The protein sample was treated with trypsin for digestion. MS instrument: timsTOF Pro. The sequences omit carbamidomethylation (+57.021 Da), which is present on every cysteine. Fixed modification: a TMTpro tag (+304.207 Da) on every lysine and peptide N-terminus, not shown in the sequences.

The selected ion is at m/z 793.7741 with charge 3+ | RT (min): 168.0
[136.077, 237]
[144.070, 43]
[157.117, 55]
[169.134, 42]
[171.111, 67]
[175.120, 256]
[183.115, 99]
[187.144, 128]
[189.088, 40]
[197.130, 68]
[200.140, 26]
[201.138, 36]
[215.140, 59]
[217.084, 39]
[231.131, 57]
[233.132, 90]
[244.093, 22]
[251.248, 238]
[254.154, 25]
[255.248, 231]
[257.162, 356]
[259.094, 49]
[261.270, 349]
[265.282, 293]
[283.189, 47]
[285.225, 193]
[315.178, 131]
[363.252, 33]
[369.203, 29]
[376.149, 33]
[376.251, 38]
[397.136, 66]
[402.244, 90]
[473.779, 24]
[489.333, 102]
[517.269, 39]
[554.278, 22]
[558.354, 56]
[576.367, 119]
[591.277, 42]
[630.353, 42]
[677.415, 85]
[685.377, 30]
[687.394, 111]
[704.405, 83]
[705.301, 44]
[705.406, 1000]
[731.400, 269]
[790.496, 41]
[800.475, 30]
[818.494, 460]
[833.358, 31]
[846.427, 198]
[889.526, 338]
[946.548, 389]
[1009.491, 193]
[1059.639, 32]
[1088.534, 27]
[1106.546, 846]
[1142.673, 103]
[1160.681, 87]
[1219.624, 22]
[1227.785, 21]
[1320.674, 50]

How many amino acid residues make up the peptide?
It contains 19 residues.

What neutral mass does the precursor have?
2378.300 Da, where the mass equals 3 times (m/z − 1.00728).

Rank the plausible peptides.
ALSEIAGLTLPYDTLDQVR
Estimated probability: 99%
Could also be: none close

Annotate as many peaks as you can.
Y immonium 136.077
internal-GL 171.111
y1 175.120
internal-LT-CO 187.144
internal-LT 215.140
internal-DQ 244.093
y2-NH3 257.162
internal-PYD 376.149
b1 376.251
y3 402.244
b2 489.333
y4 517.269
b3-H2O 558.354
b3 576.367
y5 630.353
a4 677.415
b4-H2O 687.394
internal-PYDTLD 705.301
b4 705.406
y6 731.400
a5 790.496
b5-H2O 800.475
b5 818.494
y7 846.427
b6 889.526
b7 946.548
y8 1009.491
b8 1059.639
y9-H2O 1088.534
y9 1106.546
b9-H2O 1142.673
b9 1160.681
y10 1219.624
y11 1320.674